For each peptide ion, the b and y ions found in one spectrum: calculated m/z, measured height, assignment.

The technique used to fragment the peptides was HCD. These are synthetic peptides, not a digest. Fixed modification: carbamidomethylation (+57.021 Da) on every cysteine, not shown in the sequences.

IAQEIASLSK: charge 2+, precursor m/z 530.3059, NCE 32
147.113  12 "y1", 185.128  72 "b2",
234.145  34 "y2", 309.695  7 "y6^2+",
313.187  25 "b3", 347.229  19 "y3",
434.261  57 "y4", 438.245  17 "y8^2+",
442.230  23 "b4", 473.764  5 "y9^2+",
505.298  91 "y5", 555.314  2 "b5",
618.382  70 "y6", 626.351  1 "b6",
713.383  2 "b7", 747.425  100 "y7",
875.483  78 "y8", 946.520  84 "y9"

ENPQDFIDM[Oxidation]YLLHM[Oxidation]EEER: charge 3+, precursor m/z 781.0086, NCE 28
244.093  35 "b2", 304.162  17 "y2",
341.146  44 "b3", 423.674  10 "y6^2+",
433.204  3 "y3", 480.216  2 "y7^2+",
536.758  4 "y8^2+", 562.247  4 "y4",
618.290  8 "y9^2+", 691.808  20 "y10^2+",
709.282  11 "y5", 749.321  49 "y11^2+",
805.863  43 "y12^2+", 846.341  26 "y6",
879.397  50 "y13^2+", 936.911  100 "y14^2+",
959.411  13 "b8", 959.425  13 "y7",
1000.940  22 "y15^2+", 1049.466  85 "y16^2+"

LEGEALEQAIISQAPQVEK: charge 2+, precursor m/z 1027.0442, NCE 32
147.113  9 "y1", 243.134  14 "b2",
300.155  10 "b3", 375.224  10 "y3",
429.198  8 "b4", 500.235  14 "b5",
600.335  100 "y5", 613.319  13 "b6",
671.372  29 "y6", 870.420  10 "b8",
886.463  48 "y8", 941.457  13 "b9",
999.547  43 "y9", 1054.542  7 "b10",
1112.631  22 "y10", 1183.668  23 "y11",
1311.727  16 "y12", 1440.769  15 "y13"

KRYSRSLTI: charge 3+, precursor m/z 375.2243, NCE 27
132.102  51 "y1", 233.150  11 "y2",
285.203  1 "b2", 346.204  4 "b5^2+",
389.720  22 "b6^2+", 433.266  4 "y4",
446.262  44 "b7^2+", 496.785  100 "b8^2+",
498.285  2 "y8^2+"

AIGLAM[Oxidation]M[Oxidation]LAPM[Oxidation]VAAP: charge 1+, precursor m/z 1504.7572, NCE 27
573.307  7 "b6", 601.301  39 "y6",
720.342  35 "b7", 833.426  41 "b8",
904.463  100 "b9", 1001.516  11 "b10",
1148.551  9 "b11", 1247.620  10 "b12",
1318.657  15 "b13", 1389.694  23 "b14"

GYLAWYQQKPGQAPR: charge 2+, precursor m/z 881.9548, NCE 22
334.176  15 "b3", 405.213  13 "b4",
591.293  14 "b5", 625.342  100 "y6",
679.852  14 "y11^2+", 715.370  27 "y12^2+",
771.912  15 "y13^2+", 1009.554  19 "y9",
1138.568  13 "b9", 1172.617  24 "y10",
1358.696  19 "y11"